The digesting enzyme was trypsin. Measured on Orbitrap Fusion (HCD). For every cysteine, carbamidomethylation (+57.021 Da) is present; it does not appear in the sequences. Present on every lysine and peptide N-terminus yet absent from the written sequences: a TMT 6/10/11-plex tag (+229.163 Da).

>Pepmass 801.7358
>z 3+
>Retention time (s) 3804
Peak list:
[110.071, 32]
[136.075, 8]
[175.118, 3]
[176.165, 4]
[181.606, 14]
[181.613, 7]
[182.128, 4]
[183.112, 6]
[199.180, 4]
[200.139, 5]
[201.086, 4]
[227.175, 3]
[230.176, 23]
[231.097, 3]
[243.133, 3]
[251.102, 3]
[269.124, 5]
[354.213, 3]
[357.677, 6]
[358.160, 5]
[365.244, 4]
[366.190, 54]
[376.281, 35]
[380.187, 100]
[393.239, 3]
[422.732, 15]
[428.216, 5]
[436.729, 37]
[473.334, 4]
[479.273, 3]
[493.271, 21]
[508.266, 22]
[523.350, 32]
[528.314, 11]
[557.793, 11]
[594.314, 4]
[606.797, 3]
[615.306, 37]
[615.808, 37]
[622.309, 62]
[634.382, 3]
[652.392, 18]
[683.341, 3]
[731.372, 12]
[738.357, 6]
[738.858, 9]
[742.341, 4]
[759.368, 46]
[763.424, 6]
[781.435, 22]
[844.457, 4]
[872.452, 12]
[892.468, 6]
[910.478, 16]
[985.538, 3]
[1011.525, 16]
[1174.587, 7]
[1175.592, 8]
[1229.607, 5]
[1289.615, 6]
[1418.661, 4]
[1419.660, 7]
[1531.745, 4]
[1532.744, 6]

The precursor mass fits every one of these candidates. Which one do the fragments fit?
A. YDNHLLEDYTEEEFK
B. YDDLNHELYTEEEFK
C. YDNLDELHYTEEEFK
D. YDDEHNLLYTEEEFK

Chosen: A (YDNHLLEDYTEEEFK). The number of matched b and y ions is 22 for A, 11 for B, 12 for C and 11 for D.

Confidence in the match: 99%
Peaks accounted for: 110.071 -> H immonium | 136.075 -> Y immonium | 199.180 -> LL-CO internal | 227.175 -> LL internal | 231.097 -> TE internal | 243.133 -> LE internal | 358.160 -> LED internal | 365.244 -> a1 | 376.281 -> y1 | 380.187 -> b4²⁺ | 393.239 -> b1 | 428.216 -> b5-NH3²⁺ | 436.729 -> b5²⁺ | 493.271 -> b6²⁺ | 508.266 -> b2 | 523.350 -> y2 | 557.793 -> b7²⁺ | 594.314 -> a3 | 606.797 -> b8-NH3²⁺ | 615.306 -> b8²⁺ | 615.808 -> b8²⁺+i | 622.309 -> b3 | 634.382 -> y3-H2O | 652.392 -> y3 | 731.372 -> a4 | 738.357 -> b10-H2O²⁺ | 738.858 -> b10-H2O²⁺+i | 742.341 -> b4-NH3 | 759.368 -> b4 | 763.424 -> y4-H2O | 781.435 -> y4 | 844.457 -> a5 | 872.452 -> b5 | 892.468 -> y5-H2O | 910.478 -> y5 | 985.538 -> b6 | 1011.525 -> y6 | 1174.587 -> y7 | 1175.592 -> y7+i | 1229.607 -> b8 | 1289.615 -> y8 | 1418.661 -> y9 | 1419.660 -> y9+i | 1531.745 -> y10 | 1532.744 -> y10+i